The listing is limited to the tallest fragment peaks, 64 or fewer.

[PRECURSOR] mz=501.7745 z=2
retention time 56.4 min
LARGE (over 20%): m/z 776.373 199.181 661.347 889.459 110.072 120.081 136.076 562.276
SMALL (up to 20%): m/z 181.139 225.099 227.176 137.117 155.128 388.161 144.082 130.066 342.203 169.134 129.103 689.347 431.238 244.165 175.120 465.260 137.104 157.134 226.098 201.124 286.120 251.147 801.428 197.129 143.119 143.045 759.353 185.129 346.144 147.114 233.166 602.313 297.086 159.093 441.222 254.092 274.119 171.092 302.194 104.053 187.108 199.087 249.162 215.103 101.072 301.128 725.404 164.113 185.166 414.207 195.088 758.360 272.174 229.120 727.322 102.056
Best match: ILDVMYSR(+6)
Conf.: almost certain
Chemical formula: C38[13C]6H73N11O13S
Monoisotopic mass: 1001.5311 Da
Explained intensity: 52%
Backbone bonds with an ion: 6 of 7
From protein: DNA-dependent protein kinase catalytic subunit (PRKDC, P78527)
Taxon: Homo sapiens
Stretches of unproven order: Y6-S7
Peak identities: y6 (776.373), a2 (199.181), y5 (661.347), y7 (889.459), immonium Y (136.076), y4 (562.276), y1 (181.139), b2 (227.176), b3 (342.203), y3 (431.238), int(LD-CO) (201.124), y2-NH3 (251.147), y6-NH3 (759.353), int(DVM) (346.144), immonium M (104.053), int(DV-CO) (187.108), int(DV) (215.103), y1-NH3 (164.113), y3-NH3 (414.207), y6-H2O (758.360), int(LD) (229.120)

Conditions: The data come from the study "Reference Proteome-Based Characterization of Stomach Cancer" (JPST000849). Derived from Homo sapiens. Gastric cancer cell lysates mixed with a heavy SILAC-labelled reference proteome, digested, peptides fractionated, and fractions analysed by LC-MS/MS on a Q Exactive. Recorded for this sample: strain: SNU-16; material: cells; health: stomach cancer; fraction: fraction 6. Protease used: trypsin. Acquired on Q Exactive with HCD.